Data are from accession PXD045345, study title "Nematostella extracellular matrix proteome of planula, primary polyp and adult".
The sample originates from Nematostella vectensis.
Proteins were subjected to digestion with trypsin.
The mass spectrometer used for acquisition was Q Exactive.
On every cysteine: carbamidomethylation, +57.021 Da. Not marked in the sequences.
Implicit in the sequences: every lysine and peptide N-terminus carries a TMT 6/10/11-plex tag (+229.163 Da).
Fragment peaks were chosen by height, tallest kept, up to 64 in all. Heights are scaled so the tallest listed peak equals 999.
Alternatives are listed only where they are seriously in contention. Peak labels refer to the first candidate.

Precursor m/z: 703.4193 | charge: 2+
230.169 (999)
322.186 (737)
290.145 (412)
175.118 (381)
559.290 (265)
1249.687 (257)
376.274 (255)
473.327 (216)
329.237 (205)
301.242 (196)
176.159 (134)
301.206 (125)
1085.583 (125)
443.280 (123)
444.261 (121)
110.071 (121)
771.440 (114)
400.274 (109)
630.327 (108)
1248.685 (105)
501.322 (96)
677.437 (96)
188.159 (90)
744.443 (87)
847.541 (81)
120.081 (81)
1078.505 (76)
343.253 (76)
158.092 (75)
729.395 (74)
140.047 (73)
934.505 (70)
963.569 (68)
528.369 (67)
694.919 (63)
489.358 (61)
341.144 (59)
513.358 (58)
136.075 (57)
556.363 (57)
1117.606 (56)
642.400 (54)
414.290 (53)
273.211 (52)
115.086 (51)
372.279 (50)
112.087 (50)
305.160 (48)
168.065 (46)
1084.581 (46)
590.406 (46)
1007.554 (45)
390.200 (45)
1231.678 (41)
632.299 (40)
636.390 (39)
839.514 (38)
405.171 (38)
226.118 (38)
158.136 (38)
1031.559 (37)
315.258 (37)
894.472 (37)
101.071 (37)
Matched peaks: 230.17 = intact tag, 301.24 = a1, 329.24 = b1, 376.27 = y1, 444.26 = b2, 489.36 = y2, 559.29 = b3, 590.41 = y3, 630.33 = b4, 677.44 = y4, 729.40 = b5, 847.54 = y6
Peptide candidates:
  VDDAVSTLK, secure
Chemical formula: C56[13C]8H110N12[15N]2O20; Error: +0.8 ppm; Explained intensity: 33%; Bond coverage: 8 of 8; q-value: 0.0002; Observed mass: 1404.824 Da; Order not shown by the fragments: none